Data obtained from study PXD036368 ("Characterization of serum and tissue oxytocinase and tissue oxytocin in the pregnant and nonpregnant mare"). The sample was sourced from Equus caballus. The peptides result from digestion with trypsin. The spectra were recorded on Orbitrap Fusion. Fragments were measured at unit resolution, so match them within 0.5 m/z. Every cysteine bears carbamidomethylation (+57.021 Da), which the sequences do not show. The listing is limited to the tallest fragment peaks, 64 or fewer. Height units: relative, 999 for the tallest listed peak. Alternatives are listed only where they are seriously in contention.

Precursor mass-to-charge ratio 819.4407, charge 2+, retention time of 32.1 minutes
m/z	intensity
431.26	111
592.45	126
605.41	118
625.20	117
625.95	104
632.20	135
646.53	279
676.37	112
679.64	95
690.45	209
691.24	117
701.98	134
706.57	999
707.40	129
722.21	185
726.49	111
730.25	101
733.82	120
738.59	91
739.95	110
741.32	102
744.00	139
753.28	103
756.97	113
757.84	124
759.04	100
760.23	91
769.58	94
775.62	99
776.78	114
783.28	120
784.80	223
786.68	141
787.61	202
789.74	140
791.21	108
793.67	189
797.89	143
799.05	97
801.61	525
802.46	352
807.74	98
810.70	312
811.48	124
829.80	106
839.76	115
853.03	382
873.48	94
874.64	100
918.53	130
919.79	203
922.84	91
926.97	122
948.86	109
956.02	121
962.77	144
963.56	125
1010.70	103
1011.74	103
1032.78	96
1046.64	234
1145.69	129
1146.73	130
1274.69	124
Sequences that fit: {"LLHEVQELTAEVEK": "99%"}
Cleavages seen: 6 of 13; Observed mass: 1636.867 Da; Order not fixed by the main ion series: E7-L8, T9-K14
Ion assignments:
| m/z | ion |
|---|---|
| 592.45 | b5 |
| 676.37 | y6 |
| 706.57 | y12^2+ |
| 810.70 | p-H2O^2+ |
| 918.53 | y8 |
| 1046.64 | y9 |
| 1145.69 | y10 |
| 1274.69 | y11 |